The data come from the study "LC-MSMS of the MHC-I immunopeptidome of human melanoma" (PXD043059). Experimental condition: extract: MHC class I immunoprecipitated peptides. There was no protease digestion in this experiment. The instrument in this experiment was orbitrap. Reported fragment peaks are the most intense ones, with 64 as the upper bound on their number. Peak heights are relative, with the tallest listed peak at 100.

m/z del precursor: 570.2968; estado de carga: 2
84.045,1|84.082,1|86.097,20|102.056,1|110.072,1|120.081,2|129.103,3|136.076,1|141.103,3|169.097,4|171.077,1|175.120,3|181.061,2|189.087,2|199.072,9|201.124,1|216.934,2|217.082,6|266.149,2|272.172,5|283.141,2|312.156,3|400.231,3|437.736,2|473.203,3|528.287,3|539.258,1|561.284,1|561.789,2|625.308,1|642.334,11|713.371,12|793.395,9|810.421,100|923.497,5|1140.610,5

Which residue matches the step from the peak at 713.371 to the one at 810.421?
The residue mass of proline (P) is 97.053, which matches the gap of 97.050.

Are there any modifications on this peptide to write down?
No, there is none to report.

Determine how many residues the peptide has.
A total of 10 residues.

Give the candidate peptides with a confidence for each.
{"ESLPANQQPR": "99%"}

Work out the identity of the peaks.
84.05 → E-H2O immonium
86.10 → L/I immonium
102.06 → a(1)+
141.10 → int. PA-CO
169.10 → int. PA
175.12 → y(1)+
189.09 → a(2)+
199.07 → b(2)-H2O+
201.12 → int. SL
217.08 → b(2)+
272.17 → y(2)+
283.14 → int. PAN
312.16 → b(3)-H2O+
400.23 → y(3)+
528.29 → y(4)+
539.26 → int. PANQQ
561.28 → precursor-H2O++
625.31 → y(5)-NH3+
642.33 → y(5)+
713.37 → y(6)+
793.40 → y(7)-NH3+
810.42 → y(7)+

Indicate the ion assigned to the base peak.
What appears at m/z 810.421 is y(7)+, namely the last 7 residues (PANQQPR), charge 1+.

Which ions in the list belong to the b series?
b2.